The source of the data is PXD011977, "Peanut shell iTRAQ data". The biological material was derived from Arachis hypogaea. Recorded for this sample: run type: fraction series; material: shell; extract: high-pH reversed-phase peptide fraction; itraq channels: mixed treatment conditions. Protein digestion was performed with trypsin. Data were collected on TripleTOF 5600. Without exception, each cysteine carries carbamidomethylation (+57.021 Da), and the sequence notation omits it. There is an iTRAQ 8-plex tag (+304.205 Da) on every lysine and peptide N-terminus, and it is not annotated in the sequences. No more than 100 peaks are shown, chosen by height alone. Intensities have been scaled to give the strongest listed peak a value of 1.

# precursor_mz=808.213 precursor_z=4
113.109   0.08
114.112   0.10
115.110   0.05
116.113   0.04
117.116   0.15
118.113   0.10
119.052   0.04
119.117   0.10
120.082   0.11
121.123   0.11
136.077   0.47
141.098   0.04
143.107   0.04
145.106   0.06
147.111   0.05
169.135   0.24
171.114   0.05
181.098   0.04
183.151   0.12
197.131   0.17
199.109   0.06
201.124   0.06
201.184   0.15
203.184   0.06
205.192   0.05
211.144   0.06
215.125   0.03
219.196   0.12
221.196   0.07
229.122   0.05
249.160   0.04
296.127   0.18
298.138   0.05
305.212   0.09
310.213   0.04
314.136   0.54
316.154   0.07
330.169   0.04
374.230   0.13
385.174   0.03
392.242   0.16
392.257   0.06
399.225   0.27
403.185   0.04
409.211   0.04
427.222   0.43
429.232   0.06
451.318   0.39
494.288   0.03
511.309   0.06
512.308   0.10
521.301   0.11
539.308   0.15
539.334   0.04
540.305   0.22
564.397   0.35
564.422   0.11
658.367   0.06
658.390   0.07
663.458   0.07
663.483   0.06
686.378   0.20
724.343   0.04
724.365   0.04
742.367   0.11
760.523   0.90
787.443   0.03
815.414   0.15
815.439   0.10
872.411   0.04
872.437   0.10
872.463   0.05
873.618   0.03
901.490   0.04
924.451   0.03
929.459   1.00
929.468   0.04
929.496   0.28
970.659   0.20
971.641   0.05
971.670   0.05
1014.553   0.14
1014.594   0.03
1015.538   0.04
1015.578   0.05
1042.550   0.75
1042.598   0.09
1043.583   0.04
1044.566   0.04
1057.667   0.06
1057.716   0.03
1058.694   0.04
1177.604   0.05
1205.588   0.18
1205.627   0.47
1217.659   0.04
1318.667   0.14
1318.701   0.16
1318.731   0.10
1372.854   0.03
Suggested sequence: SFFEGGIYLPTDIISDISPLPVLK
Probability correct: 99%
Mods: only the fixed ones; Formula: C139[13C]14H241N31[15N]2O42; Calculated monoisotopic mass: 3228.8147 Da; Intensity explained: 52%; Bonds covered: 16 of 23; Stretches of unproven order: P10-I14, S15-S18
Fragment matches: tag reporter at 113.109, tag reporter at 114.112, tag reporter at 115.110, tag reporter at 116.113, tag reporter at 117.116, tag reporter at 118.113, tag reporter at 119.117, imm. Y at 136.077, intact tag at 305.212, internal LPV at 310.213, internal PTD at 314.136, b1 at 392.242, internal SDIS at 403.185, internal DIIS at 429.232, y1 at 451.318, a2 at 511.309, b2-H2O at 521.301, b2 at 539.308, internal PTDII at 540.305, y2 at 564.397, a3 at 658.390, y3 at 663.483, b3 at 686.378, y4 at 760.523, b4 at 815.414, b5 at 872.437, y5 at 873.618, b6 at 929.468, y6 at 970.659, y6 13C at 971.670, a7 at 1014.553, b7 at 1042.550, b8 at 1205.627, b9 at 1318.701, y10 at 1372.854